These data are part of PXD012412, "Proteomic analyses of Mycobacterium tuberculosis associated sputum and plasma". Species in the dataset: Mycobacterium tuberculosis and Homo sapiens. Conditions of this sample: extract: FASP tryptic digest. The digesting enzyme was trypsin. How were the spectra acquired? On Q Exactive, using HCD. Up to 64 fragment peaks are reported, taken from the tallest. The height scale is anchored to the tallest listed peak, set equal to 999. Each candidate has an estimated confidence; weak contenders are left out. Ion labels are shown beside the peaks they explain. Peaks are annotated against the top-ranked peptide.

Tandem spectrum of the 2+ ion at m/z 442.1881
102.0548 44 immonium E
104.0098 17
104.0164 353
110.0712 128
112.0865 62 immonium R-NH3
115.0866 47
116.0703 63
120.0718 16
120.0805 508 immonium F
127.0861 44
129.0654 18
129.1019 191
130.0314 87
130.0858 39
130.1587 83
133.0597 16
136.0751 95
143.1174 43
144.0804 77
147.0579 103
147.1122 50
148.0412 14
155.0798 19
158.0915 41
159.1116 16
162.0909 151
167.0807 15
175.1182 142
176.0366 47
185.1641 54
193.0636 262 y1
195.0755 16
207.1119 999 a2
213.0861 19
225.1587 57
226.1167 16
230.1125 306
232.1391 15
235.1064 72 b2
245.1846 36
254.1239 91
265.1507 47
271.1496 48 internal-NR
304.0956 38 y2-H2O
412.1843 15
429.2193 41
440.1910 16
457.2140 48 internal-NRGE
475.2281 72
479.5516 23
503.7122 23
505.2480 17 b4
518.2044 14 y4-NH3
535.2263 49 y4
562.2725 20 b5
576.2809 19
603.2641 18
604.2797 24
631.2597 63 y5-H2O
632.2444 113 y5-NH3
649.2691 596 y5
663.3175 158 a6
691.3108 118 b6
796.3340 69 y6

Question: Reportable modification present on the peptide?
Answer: Yes. On the peptide: propionamide on C7.

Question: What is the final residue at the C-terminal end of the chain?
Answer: C (cysteine).

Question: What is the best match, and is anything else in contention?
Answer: SFNRGEC[Propionamide] (90%)

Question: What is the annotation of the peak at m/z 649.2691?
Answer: The ion y5 gives the peak at m/z 649.2691; it corresponds to the last 5 residues (NRGEC), charge 1+.

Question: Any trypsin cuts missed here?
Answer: The missed-cleavage count is 1, with no cut after R4.